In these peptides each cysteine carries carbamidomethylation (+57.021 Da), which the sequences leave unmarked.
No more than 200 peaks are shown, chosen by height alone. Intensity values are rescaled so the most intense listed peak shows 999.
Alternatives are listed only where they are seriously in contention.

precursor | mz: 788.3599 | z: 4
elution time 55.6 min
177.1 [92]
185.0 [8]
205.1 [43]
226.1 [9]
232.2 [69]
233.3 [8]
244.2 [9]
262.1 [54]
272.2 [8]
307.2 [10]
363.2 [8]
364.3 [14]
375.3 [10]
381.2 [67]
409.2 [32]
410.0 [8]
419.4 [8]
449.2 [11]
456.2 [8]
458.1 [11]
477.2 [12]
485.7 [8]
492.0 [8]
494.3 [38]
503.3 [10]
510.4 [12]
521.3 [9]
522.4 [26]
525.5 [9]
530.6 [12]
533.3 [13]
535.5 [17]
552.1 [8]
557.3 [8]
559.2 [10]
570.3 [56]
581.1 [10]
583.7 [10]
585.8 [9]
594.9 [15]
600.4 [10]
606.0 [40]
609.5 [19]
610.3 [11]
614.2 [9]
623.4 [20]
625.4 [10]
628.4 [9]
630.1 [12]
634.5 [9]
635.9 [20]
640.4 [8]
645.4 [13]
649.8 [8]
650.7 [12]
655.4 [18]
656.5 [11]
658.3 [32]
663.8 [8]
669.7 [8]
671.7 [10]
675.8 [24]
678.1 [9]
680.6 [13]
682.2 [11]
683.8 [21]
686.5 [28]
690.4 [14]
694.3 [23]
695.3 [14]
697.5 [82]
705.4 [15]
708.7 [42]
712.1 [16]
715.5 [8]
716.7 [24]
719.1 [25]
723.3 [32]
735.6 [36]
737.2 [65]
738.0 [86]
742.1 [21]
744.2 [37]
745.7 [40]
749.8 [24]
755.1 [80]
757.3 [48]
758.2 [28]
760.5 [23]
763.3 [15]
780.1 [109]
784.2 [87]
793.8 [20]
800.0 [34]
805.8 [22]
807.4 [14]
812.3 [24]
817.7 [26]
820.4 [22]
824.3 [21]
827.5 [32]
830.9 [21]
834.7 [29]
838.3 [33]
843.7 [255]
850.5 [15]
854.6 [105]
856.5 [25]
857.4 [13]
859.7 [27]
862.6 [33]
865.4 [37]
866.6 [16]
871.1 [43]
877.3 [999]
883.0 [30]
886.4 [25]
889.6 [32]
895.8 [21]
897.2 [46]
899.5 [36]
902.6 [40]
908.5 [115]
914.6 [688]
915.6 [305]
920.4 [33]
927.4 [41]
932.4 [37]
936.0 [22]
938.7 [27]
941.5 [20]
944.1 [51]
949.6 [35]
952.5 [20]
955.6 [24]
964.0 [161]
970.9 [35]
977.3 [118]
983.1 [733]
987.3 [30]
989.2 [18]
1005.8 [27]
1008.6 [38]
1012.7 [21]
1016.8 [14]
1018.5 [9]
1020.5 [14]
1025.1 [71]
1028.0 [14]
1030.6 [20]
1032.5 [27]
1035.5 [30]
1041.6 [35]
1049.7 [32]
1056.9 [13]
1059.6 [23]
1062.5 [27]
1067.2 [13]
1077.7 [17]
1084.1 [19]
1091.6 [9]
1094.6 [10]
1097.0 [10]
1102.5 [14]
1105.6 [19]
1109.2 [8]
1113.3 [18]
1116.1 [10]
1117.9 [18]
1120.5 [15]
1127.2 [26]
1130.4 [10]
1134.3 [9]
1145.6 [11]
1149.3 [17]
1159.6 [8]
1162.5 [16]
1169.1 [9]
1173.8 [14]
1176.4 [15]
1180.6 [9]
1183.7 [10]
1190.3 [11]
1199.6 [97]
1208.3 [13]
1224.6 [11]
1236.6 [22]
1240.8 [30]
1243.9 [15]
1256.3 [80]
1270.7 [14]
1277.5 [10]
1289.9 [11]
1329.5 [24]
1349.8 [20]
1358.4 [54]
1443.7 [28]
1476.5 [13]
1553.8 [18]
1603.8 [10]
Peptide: GFGFITYCRPEDAKDAMRAMNGESVDGR [99%]
Modifications: only the fixed ones | Elemental formula: C132H204N40O44S3 | Monoisotopic mass: 3149.4117 Da | Mass error: -0.4 ppm | From protein: Cold-inducible RNA-binding protein-like (LOC110081132, A0A6J0U042) | Location: 48-75 | Organism: Pogona vitticeps | Observed mass: 3149.410 Da | Order taken from the database: G1-F2, Y7-R9, E11-D12, A13-K14, A16-R18, A19-D26, G27-R28
Peak identities:
877.3,y23+++
983.1,y26+++
914.6,b16++ or y24+++
843.7,y22+++
964.0,y25+++
854.6,y16++
1199.6,b10
177.1,a2
784.2,parent-H2O++++
697.5,y13++
755.1,y14++
1025.1,y19++
232.2,y2
262.1,b3
205.1,b2
409.2,b4
1035.5,y10
1443.7,b12
522.4,b5
410.0,b4 isotope

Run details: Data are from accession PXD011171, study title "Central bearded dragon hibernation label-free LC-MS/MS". The sample analysed here came from Pogona vitticeps. Protein digestion was performed with trypsin. The mass spectrometer was Orbitrap Fusion Lumos. MS2 resolution: low (0.5 m/z tolerance).